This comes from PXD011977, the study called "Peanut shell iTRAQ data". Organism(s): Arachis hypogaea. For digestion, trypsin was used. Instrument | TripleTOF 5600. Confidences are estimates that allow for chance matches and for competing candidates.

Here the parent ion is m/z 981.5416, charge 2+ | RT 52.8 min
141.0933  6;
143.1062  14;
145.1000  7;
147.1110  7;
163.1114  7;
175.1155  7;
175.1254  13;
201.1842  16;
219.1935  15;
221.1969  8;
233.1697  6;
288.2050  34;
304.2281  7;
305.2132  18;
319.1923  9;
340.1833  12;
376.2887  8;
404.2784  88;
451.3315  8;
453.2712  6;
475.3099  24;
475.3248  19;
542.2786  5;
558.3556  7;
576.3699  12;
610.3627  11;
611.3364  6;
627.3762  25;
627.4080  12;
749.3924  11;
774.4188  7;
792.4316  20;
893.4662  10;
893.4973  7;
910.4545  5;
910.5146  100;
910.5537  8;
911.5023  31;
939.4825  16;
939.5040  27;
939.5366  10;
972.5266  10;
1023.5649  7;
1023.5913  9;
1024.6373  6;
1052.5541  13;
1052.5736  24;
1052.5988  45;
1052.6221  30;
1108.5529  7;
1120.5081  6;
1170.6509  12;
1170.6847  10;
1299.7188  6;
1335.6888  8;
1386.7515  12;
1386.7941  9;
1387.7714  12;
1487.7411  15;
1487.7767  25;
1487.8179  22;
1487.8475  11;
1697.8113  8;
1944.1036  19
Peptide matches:
1. (+304.21)-VATSEFIPWPIEIR (99%)
Modified residues: an iTRAQ 8-plex tag on the N-terminus; Mass error: -12.4 ppm; Bond coverage: 10 of 13; Neutral mass: 1961.069 Da
Fragment annotation: y1 175.1155 | y2 288.2050 | tag ion 305.2132 | internal-PIE 340.1833 | a1 376.2887 | b1 404.2784 | internal-PIEI 453.2712 | b2 475.3248 | b3-18 558.3556 | b3 576.3699 | y5-17 610.3627 | y5 627.3762 | b5-18 774.4188 | b5 792.4316 | y7-17 893.4973 | y7 910.5146 | a6 911.5023 | b6 939.5040 | precursor-18^2+ 972.5266 | y8 1023.5913 | b7 1052.5988 | y9 1170.6509 | y10 1299.7188 | b9 1335.6888 | y11 1386.7515 | y11 isotope 1387.7714 | y12 1487.7767